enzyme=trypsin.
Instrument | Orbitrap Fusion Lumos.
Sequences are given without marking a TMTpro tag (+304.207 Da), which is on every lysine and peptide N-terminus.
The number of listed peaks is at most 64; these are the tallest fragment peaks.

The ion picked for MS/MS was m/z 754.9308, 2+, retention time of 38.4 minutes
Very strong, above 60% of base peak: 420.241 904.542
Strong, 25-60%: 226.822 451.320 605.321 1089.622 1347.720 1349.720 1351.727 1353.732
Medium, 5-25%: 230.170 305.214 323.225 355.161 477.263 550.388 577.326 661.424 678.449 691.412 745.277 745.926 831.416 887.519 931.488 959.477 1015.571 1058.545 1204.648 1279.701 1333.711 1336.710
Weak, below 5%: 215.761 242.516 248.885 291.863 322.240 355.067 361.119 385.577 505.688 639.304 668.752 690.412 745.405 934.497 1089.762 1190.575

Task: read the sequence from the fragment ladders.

Given a precursor m/z of 754.9308 and a charge of 2+, the neutral mass equals 1507.847 Da.

From the C-terminus, the y series, with water plus one proton (19.018) as its origin:
y1 451.320: +432.302 = K(+304.21)
y2 550.388: +99.068 = V
y3 678.449: +128.061 = Q
y5 904.542: +226.093 = possibly E + P
y7 1089.622: +185.080 = possibly A + N, or G + Q
Difference between MH+ and the last y ion: 419.23 = maybe D, after taking off the terminal +304.21

b series, N-terminal residue first, counted from a proton (1.007):
b1 420.241: +419.234 = maybe D, after taking off the terminal +304.21
b2 477.263: +57.022 = G
b3 605.321: +128.058 = Q
b5 831.416: +226.095 = possibly E + P
b6 959.477: +128.061 = Q
b7 1058.545: +99.068 = V
From the final b ion to the whole peptide (MH+ minus water): 432.30 = K(+304.21)

Reading, N- to C-terminus: <gap 419.234>GQ<gap 226.095>QVK (unresolved stretches are given as masses).

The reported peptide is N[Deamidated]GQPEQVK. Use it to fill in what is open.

The gap of 419.234 is [TMTpro]-N[Deamidated], calculated 419.234.
The gap of 226.095 is PE, calculated 226.095.
Total: 1507.849 Da calculated, 1507.847 Da from the precursor.

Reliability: 0.99
Assignments:
305.214,intact tag
355.161,QPE internal
420.241,b1+
451.320,y1+
477.263,b2+
550.388,y2+
577.326,a3+
605.321,b3+
661.424,y3-NH3+
678.449,y3+
745.926,p-H2O++
831.416,b5+
887.519,y5-NH3+
904.542,y5+
959.477,b6+
1015.571,y6-NH3+
1058.545,b7+
1089.622,y7+